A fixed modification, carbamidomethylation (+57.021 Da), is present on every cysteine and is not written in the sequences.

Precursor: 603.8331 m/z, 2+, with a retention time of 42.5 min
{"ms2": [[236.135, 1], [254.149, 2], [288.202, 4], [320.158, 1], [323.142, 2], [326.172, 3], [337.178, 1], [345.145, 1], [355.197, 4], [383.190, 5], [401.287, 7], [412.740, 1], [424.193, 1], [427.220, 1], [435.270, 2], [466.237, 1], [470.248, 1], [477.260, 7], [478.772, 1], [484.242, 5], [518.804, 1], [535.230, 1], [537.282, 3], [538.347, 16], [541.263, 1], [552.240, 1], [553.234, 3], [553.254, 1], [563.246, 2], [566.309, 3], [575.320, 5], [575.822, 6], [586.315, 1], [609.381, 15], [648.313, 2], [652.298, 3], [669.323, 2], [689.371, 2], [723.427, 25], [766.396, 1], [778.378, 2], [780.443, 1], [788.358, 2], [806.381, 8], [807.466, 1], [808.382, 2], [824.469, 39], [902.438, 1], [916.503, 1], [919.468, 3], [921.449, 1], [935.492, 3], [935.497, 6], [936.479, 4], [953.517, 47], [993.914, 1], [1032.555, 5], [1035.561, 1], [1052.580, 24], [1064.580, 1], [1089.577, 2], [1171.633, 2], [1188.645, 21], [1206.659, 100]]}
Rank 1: GPVETNAHLLR
Conf.: confident, 99%
Modified residues: none
Elemental formula: C52H87N17O16
Intensity explained: 85%
Organism: Caulobacter vibrioides
Precursor neutral mass: 1205.652 Da
Fragment annotation: 288.20 is y2, 401.29 is y3, 538.35 is y4, 609.38 is y5, 723.43 is y6, 824.47 is y7, 412.74 is y7 2+, 953.52 is y8, 477.26 is y8 2+, 1052.58 is y9, 575.32 is y10 2+, 254.15 is b3, 383.19 is b4, 484.24 is b5, 669.32 is b7, 806.38 is b8, 919.47 is b9, 1032.56 is b10, 935.50 is y8-H2O, 936.48 is y8-NH3, 1035.56 is y9-NH3, 566.31 is y10-H2O 2+, 466.24 is b5-H2O, 652.30 is b7-NH3, 788.36 is b8-H2O, 902.44 is b9-NH3, 355.20 is a4, 778.38 is a8, 1206.66 is precursor, 326.17 is internal PVE, 424.19 is internal TNAH, 427.22 is internal PVET, 435.27 is internal AHLL, 541.26 is internal PVETN, 575.82 is y10 2+ isotope

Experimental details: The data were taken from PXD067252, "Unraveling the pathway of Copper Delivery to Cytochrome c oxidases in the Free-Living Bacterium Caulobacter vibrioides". The sample is from Caulobacter vibrioides NA1000. Sample conditions: strain: NA1000; material: whole cells. The peptides result from digestion with trypsin. Instrument | timsTOF Pro.